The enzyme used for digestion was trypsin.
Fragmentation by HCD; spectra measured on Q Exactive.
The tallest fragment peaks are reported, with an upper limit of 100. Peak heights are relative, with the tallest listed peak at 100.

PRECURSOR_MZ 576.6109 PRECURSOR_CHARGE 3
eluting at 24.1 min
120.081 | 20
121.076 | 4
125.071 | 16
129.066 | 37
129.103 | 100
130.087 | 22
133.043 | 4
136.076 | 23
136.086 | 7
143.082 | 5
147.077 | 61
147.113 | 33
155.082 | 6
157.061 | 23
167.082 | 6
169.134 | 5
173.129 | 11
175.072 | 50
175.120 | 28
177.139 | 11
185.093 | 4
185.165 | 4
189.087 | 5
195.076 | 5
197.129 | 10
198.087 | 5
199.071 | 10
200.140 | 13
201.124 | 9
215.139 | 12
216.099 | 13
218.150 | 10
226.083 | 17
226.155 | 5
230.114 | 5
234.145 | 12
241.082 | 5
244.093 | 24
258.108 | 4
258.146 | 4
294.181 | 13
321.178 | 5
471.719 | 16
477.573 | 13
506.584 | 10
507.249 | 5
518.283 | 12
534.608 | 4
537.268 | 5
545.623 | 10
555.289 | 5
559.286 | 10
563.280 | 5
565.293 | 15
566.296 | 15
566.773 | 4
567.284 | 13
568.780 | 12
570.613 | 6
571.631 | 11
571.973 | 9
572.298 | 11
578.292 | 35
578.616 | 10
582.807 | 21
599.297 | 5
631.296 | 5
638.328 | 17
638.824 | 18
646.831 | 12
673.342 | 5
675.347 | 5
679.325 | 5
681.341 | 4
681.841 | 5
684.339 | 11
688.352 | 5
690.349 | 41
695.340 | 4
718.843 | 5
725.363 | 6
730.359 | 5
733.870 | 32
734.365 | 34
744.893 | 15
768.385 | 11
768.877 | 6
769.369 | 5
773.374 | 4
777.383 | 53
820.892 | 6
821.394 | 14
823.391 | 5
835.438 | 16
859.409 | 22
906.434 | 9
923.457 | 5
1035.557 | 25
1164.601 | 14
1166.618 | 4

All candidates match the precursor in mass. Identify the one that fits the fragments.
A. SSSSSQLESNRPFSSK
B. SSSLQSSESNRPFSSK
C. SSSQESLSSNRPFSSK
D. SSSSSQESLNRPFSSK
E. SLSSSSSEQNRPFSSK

Candidate D. Matching the b and y ions to the spectrum gives 13 for A, 9 for B, 9 for C, 15 for D and 7 for E.

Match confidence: firm
Annotated peaks:
| m/z | ion |
|---|---|
| 120.081 | immonium F |
| 129.103 | y(1)-H2O |
| 130.087 | y(1)-NH3 |
| 147.077 | a(2) |
| 147.113 | y(1) |
| 157.061 | b(2)-H2O |
| 173.129 | internal SL-CO |
| 175.072 | b(2) |
| 198.087 | internal SQ-H2O |
| 201.124 | internal SL |
| 216.099 | internal SQ |
| 230.114 | internal QE-CO |
| 234.145 | y(2) |
| 244.093 | b(3)-H2O |
| 258.108 | internal QE |
| 321.178 | y(3) |
| 518.283 | y(9) 2+ |
| 565.293 | y(5) |
| 570.613 | p-H2O 3+ |
| 582.807 | y(10) 2+ |
| 638.328 | y(11)-NH3 2+ |
| 638.824 | y(11)-NH3 2+ M+1 |
| 646.831 | y(11) 2+ |
| 681.341 | y(12)-H2O 2+ |
| 681.841 | y(12)-NH3 2+ |
| 690.349 | y(12) 2+ |
| 725.363 | y(13)-NH3 2+ |
| 733.870 | y(13) 2+ |
| 734.365 | y(13) 2+ M+1 |
| 768.385 | y(14)-H2O 2+ |
| 768.877 | y(14)-NH3 2+ |
| 777.383 | y(14) 2+ |
| 820.892 | y(15) 2+ |
| 835.438 | y(7) |
| 1035.557 | y(9) |
| 1164.601 | y(10) |